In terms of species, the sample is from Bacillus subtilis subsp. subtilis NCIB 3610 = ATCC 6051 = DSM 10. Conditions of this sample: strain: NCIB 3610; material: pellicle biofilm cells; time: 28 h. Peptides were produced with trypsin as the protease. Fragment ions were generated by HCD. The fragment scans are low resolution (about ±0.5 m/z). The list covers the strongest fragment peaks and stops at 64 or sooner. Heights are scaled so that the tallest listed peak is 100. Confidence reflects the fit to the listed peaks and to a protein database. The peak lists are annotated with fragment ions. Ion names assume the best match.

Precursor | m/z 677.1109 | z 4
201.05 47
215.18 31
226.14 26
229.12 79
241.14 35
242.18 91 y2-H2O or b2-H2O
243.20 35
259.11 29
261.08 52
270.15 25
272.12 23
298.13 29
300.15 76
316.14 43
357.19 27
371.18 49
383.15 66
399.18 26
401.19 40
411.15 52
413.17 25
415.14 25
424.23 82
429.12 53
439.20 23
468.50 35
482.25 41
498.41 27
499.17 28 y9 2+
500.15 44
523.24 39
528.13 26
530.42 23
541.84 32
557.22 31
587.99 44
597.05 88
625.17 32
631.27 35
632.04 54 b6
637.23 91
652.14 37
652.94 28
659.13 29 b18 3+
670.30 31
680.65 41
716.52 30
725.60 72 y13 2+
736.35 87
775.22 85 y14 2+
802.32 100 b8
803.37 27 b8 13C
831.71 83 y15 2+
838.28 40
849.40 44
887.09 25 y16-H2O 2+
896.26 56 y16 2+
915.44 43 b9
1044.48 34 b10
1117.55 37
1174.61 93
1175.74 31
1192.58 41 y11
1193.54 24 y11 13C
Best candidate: KMEDAGLGIELVEQPVHKDDLAGLK, 90%
Modified residues: none; Mass error: +1.5 ppm; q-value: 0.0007; Source protein: L-Ala-D/L-Glu epimerase (ykfB, O34508); Neutral mass: 2704.414 Da